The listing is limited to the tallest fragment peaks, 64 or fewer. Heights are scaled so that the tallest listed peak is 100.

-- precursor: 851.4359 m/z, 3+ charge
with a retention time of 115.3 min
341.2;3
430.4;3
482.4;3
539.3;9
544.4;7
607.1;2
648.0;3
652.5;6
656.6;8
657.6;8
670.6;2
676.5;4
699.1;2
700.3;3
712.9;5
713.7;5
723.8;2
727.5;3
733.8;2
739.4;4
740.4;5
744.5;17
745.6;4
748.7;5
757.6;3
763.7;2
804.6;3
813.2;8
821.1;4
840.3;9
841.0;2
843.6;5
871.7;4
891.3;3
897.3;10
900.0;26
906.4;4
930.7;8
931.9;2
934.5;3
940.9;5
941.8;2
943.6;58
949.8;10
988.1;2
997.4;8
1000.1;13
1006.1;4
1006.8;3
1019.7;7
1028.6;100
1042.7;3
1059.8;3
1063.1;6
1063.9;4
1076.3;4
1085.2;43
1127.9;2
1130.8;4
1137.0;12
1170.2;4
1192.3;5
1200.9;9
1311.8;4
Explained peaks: -
Proposed peptides: unassigned
Neutral mass: 2551.286 Da

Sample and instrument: Sampled organism(s): Staphylococcus aureus subsp. aureus str. Newman. Protease used: trypsin. The technique used to fragment the peptides was CID. Fragment m/z values are accurate only to about 0.5.